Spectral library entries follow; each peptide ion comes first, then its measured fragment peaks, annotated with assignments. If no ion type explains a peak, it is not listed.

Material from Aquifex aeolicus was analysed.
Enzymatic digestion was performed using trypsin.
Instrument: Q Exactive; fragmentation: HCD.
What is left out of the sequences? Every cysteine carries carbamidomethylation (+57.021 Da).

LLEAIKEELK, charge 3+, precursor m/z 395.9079
  199.180:100 (a2)
  227.175:40 (b2)
  260.196:66 (y2)
  314.170:29 (int. LEA)
  389.236:13 (y3)
  415.751:58 (y7 2+)
  471.268:63 (y8-H2O 2+)
  480.272:62 (y8 2+)
  500.272:25 (y4-H2O)
  518.282:40 (y4)
  536.813:63 (y9 2+)
  646.380:75 (y5)
  759.457:49 (y6)
  830.494:74 (y7)
  959.544:25 (y8)
Assignment confidence: secure

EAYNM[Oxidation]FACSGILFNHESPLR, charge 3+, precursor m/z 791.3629
  173.092:24 (a2)
  175.119:66 (y1)
  183.075:27 (b2-H2O)
  201.086:42 (b2)
  472.288:41 (y4)
  601.327:41 (y5)
  607.218:44 (b5-H2O)
  641.849:28 (y11 2+)
  685.363:44 (y12 2+)
  738.385:39 (y6)
  756.867:24 (y13-NH3 2+)
  765.377:84 (y13 2+)
  800.894:84 (y14 2+)
  801.394:91 (y14 2+ isotope)
  852.432:61 (y7)
  874.434:67 (y15 2+)
  874.936:81 (y15 2+ isotope)
  1112.585:100 (y9)
  1282.677:23 (y11)
  1369.714:27 (y12)
Assignment confidence: secure

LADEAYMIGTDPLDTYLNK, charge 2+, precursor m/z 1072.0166
  185.128:7 (b2)
  187.071:5 (int. AD)
  201.086:8 (int. EA)
  245.076:11 (int. DE)
  261.156:17 (y2)
  295.112:7 (int. YM)
  300.154:15 (b3)
  316.113:36 (int. ADE)
  326.171:15 (int. DPL)
  364.150:10 (int. EAY)
  366.146:7 (int. AYM)
  374.240:11 (y3)
  387.150:20 (int. ADEA)
  427.219:6 (int. TDPL)
  429.197:13 (b4)
  472.242:7 (a5)
  479.174:10 (int. DEAY)
  479.235:6 (int. AYMI)
  495.190:6 (int. EAYM)
  500.235:19 (b5)
  537.303:16 (y4)
  590.281:7 (int. PLDTY)
  635.306:10 (a6)
  638.350:30 (y5)
  645.292:5 (b6-H2O)
  663.301:23 (b6)
  703.362:7 (int. PLDTYL)
  753.377:15 (y6)
  766.348:6 (a7)
  794.337:22 (b7)
  907.424:5 (b8)
  945.500:5 (y8-H2O)
  946.486:9 (y8-NH3)
  963.513:82 (y8)
  1078.540:14 (y9)
  1179.583:14 (y10)
  1219.592:11 (y11-NH3)
  1236.608:100 (y11)
  1331.678:5 (y12-H2O)
  1332.677:5 (y12-NH3)
  1349.693:40 (y12)
  1480.732:30 (y13)
  1643.799:18 (y14)
  1714.842:5 (y15)
Assignment confidence: secure

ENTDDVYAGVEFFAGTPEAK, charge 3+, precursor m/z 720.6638
  157.097:10 (int. GV)
  200.139:7 (y2-H2O)
  201.123:23 (y2-NH3)
  218.150:26 (y2)
  226.082:9 (b2-H2O)
  227.103:13 (int. PE)
  228.134:9 (int. AGV)
  229.118:22 (int. VE)
  249.123:14 (int. EF-CO)
  267.149:14 (int. FF-CO)
  277.118:23 (int. EF)
  286.139:8 (int. GVE)
  295.144:9 (int. FF)
  298.139:17 (int. PEA)
  332.108:8 (int. TDD)
  376.187:8 (int. VEF)
  444.245:100 (y4)
  545.293:17 (y5)
  557.184:28 (b5-H2O)
  584.304:17 (y6-H2O)
  602.314:81 (y6)
  655.341:14 (y7-H2O)
  656.248:23 (b6-H2O)
  657.239:16 (b6-NH3)
  673.352:92 (y7)
  674.262:16 (b6)
  819.313:13 (b7-H2O)
  820.425:63 (y8)
  837.324:10 (b7)
  891.340:9 (b8-NH3)
  908.362:8 (b8)
  947.373:12 (b9-H2O)
  948.362:19 (b9-NH3)
  965.385:28 (b9)
  967.492:42 (y9)
  1064.447:9 (b10)
  1078.523:9 (y10-H2O)
  1096.528:27 (y10)
  1193.495:14 (b11)
  1252.619:7 (y12)
Assignment confidence: secure

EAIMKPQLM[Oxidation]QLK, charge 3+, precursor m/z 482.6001
  173.092:21 (a2)
  183.077:17 (b2-H2O)
  201.087:9 (b2)
  260.197:7 (y2)
  296.160:10 (b3-H2O)
  405.247:8 (y7-CH4SO 2+)
  428.735:6 (y7-NH3 2+)
  437.247:51 (y7 2+)
  469.296:16 (y8-CH4SO 2+)
  501.294:35 (y8 2+)
  534.816:6 (y9-CH4SO 2+)
  566.815:32 (y9 2+)
  584.377:5 (y5-CH4SO)
  623.356:8 (y10 2+)
  648.375:13 (y5)
  727.383:6 (int. PQLM[Oxidation]QL)
  776.438:5 (y6)
  809.487:41 (y7-CH4SO)
  873.485:100 (y7)
Assignment confidence: secure

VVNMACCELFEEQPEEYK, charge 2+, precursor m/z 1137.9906
  171.149:14 (a2)
  199.144:12 (b2)
  214.118:6 (int. VN)
  218.095:7 (int. NM-CO)
  227.102:4 (int. PE)
  246.090:15 (int. NM)
  310.175:20 (y2)
  313.187:52 (b3)
  317.127:14 (int. NMA)
  345.159:6 (int. VNM)
  356.146:13 (int. PEE)
  403.165:4 (int. CEL)
  416.192:16 (int. VNMA)
  421.209:6 (y3-H2O)
  439.218:5 (y3)
  444.228:9 (b4)
  450.112:8 (int. CCE)
  515.265:9 (b5)
  563.196:5 (int. CCEL)
  568.264:3 (y4)
  647.303:6 (y5-H2O)
  648.293:3 (y5-NH3)
  665.314:100 (y5)
  675.301:4 (b6)
  775.366:8 (y6-H2O)
  776.348:17 (y6-NH3)
  793.376:8 (y6)
  904.400:4 (y7-H2O)
  922.416:17 (y7)
  964.366:9 (b8)
  1051.456:30 (y8)
  1077.454:6 (b9)
  1198.521:41 (y9)
  1311.610:22 (y10)
  1440.637:14 (y11)
  1583.675:3 (y12-NH3)
  1600.681:22 (y12)
  1760.705:35 (y13)
  1831.743:23 (y14)
  1962.778:5 (y15)
  2076.820:3 (y16)
Assignment confidence: secure